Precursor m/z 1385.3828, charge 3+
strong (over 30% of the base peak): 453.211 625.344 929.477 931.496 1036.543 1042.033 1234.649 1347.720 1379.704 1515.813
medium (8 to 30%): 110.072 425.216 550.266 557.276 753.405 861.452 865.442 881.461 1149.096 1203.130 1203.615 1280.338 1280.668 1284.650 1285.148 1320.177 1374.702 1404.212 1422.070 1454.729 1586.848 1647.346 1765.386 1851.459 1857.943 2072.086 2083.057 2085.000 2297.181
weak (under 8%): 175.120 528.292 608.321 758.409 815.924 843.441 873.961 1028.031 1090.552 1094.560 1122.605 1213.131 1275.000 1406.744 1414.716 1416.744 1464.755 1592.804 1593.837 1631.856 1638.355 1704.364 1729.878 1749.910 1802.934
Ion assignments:
625.344 → y5
1036.543 → y18++
1515.813 → y13
1042.033 → b18++
453.211 → b4
929.477 → b16++
1347.720 → y11
1379.704 → precursor-NH3+++
1320.177 → b23++
425.216 → a4
1280.668 → y33+++ iso1
861.452 → b8
1149.096 → y20++
1851.459 → y32++
2072.086 → y18
1857.943 → b16
1285.148 → b22++ iso1
753.405 → y6
2083.057 → b18
1586.848 → y14
1765.386 → b31++
1647.346 → y28++
1404.212 → b25++
2297.181 → y20
557.276 → int. PPQYA
881.461 → y7
1203.130 → b21++
1284.650 → b22++
110.072 → H immonium
550.266 → b5
865.442 → b15++
1280.338 → y33+++
1729.878 → b15
528.292 → y4
1802.934 → y31++
1028.031 → y18-NH3++
608.321 → y5-NH3
758.409 → y13++
1213.131 → y21++
175.120 → y1
1749.910 → y15
1122.605 → y9
1464.755 → b13
1090.552 → b19++
843.441 → b8-H2O
Assignment: LSDHPPTLPLQQHQHQPQPPQYAPAPQQLQQPPQQR
Reliability: confident
PTMs: none
Chemical formula: C184H281N57O54
Monoisotopic mass: 4153.0994 Da
Share of listed intensity explained: 80%
Bonds covered: 19 of 35
Source protein: GRB2-related adapter protein 2 (GRAP2, O75791)
Residues: 186-221
Organism: Homo sapiens

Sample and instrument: The specimen is from Homo sapiens. Peptides were generated by digestion with trypsin. The spectra were recorded with HCD fragmentation.